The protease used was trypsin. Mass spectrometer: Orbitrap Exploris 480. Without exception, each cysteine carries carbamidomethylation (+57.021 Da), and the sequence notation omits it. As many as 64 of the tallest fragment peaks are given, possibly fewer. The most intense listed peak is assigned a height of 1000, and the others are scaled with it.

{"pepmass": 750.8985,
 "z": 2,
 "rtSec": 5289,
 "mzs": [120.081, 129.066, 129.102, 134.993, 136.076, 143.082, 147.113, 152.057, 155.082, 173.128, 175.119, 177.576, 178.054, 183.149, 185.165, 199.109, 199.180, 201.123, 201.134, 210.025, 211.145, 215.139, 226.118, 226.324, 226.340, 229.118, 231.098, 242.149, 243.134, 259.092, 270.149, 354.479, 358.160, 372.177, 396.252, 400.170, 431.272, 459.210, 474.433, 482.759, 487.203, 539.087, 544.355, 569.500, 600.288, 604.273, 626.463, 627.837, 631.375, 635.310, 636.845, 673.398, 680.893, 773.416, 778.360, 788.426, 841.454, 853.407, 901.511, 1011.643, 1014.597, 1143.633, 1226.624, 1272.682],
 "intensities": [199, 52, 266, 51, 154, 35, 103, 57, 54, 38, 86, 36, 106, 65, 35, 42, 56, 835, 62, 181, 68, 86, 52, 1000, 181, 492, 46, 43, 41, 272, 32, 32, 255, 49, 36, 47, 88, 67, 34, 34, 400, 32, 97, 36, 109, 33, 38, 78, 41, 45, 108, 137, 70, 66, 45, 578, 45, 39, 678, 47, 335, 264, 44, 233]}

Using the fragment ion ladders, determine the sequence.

Given a precursor m/z of 750.8985 and a charge of 2+, the neutral mass equals 1499.782 Da.

For the y series, read from the C-terminus and start from water plus a proton (19.018):
y1 147.113: +128.095 = K
y? 431.272: +284.159 = possibly Q + R
y? 544.355: +113.083 = L/I
y? 673.398: +129.043 = E
y? 788.426: +115.028 = D
y? 901.511: +113.085 = L/I
y? 1014.597: +113.086 = L/I
y? 1143.633: +129.036 = E
y? 1272.682: +129.049 = E
Intact peptide (MH+) less the final y ion: 228.11 = possibly D + L/I, or E + V, or M + P

Stepping through the b ions from the N-terminus, beginning from a proton (1.007):
b2 229.118: +228.111 = possibly D + L/I, or E + V, or M + P
b3 358.160: +129.042 = E
b4 487.203: +129.043 = E
b5 600.288: +113.085 = L/I
b? 1226.624: +626.336 = an open gap
MH+ less water exceeds the last b ion by 256.16, corresponding to possibly K + Q

Across the two ladders, b 1226.624 to the complement of y 431.272: 156.10 = R
Across the two ladders, b 1226.624 to the complement of y 147.113: 128.06 = possibly Q, or A + G

Reading, N- to C-terminus: [228.111 Da]EELLDELR[128.06 Da]K (unresolved stretches are given as masses). Leu and Ile weigh the same, so both are written L.

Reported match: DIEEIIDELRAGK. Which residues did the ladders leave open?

DI accounts for the 228.111 gap (calc. 228.111).
AG accounts for the 128.06 gap (calc. 128.059).
The peptide's calculated mass is 1499.783 Da.

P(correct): 99%
Marked peaks:
201.123	a2
901.511	y8
788.426	y7
229.118	b2
487.203	b4
1014.597	y9
259.092	EE internal
129.102	y1-H2O
1143.633	y10
358.160	b3
1272.682	y11
673.398	y6
600.288	b5
636.845	y11 2+
147.113	y1
544.355	y5
431.272	y4
215.139	IE-CO internal
627.837	y11-H2O 2+
459.210	a4
129.066	AG internal
372.177	IEE internal
231.098	EE-CO internal
1226.624	b10
243.134	IE internal